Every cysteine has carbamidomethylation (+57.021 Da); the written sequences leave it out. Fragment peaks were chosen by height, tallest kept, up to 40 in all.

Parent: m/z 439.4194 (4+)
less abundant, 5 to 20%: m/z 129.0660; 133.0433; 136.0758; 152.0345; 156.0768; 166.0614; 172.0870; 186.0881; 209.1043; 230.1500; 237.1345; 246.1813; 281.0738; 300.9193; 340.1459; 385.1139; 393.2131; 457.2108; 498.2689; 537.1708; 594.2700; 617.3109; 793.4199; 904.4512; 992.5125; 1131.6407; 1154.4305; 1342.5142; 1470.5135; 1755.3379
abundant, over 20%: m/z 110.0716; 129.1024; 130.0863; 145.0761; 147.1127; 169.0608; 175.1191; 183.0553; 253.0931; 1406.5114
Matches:
- GQVHDDM[+15.9949]DCSHYM[+15.9949]K | 90%
PTMs: oxidation on M7 and oxidation on M13; Molecular formula: C69H103N21O27S3; Error: -0.5 ppm; Share of listed intensity explained: 49%; Cleavages seen: 5 of 13; Neutral mass: 1753.648 Da; Order not shown by the fragments: G1-Q2, H4-S10, Y12-M13
Ions assigned:
110.07	Imm-H
129.10	y1-H2O
130.09	y1-NH3
133.04	Imm-C(cam)
136.08	Imm-Y
147.11	y1
169.06	b2-NH3
186.09	b2
230.15	y2-CH4SO
393.21	y3-CH4SO
457.21	y3
594.27	y4
1154.43	y9-CH4SO
1406.51	y11-CH4SO
1470.51	y11

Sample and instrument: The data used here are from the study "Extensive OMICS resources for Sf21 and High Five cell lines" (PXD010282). Species in the dataset: Spodoptera frugiperda and Trichoplusia ni. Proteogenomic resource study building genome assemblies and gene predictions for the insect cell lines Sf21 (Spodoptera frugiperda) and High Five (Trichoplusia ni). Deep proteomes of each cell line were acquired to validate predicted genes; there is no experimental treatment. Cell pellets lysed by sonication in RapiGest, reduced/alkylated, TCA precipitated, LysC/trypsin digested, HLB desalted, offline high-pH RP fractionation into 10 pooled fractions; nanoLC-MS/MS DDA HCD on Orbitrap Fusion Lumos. Recorded for this sample: strain: Sf21; material: cells; extract: tryptic peptides, high pH reversed-phase prefractionated; method: MaxQuant Andromeda peak list, HCD FTMS. The digesting enzyme was trypsin. Where isotope peaks gave a fragment's charge, it was converted to its singly charged m/z.